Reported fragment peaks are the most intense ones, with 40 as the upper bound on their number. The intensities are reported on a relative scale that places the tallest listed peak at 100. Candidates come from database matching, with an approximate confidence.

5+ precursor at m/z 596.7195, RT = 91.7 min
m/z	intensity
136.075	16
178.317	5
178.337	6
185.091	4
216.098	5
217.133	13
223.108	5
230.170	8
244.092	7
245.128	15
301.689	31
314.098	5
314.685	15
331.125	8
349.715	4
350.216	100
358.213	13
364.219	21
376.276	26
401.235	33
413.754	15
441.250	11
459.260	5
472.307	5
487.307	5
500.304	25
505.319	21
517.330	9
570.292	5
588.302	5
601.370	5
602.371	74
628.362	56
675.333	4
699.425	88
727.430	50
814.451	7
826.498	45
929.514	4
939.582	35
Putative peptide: [+229.1629]-GNVQVVIPFLTESYSSSQDPPEK[+229.1629] [high]
Mods: a TMT 6/10/11-plex tag on the N-terminus and a TMT 6/10/11-plex tag on K23 | Calculated monoisotopic mass: 2978.5643 Da | Share of listed intensity explained: 86% | Protein match: Ubiquitin-like modifier-activating enzyme 1 (UBA1, P22314) | Location: 605-627 | Organism: Homo sapiens | Measured neutral mass: 2978.561 Da | Residues the ladder does not order: G1-N2, P8-Q18
Marked peaks:
350.216,y4^2+
699.425,y4
602.371,y3
628.362,b4
727.430,b5
826.498,b6
939.582,b7
401.235,b2
301.689,y3^2+
376.276,y1
500.304,b3
505.319,y2
136.075,Imm-Y
245.128,int PF
217.133,int PF-CO
358.213,int IPF
230.170,whole tag
331.125,int SQD
814.451,y5
244.092,int QD
459.260,int PFLT
588.302,int PFLTE
472.307,a3
216.098,int SQ
487.307,y2-H2O
675.333,int PFLTES

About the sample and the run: The sample was prepared from Homo sapiens. Recorded for this sample: material: cultured cells. Digestion: trypsin. Fragment spectra were generated by HCD and measured on Orbitrap Fusion Lumos.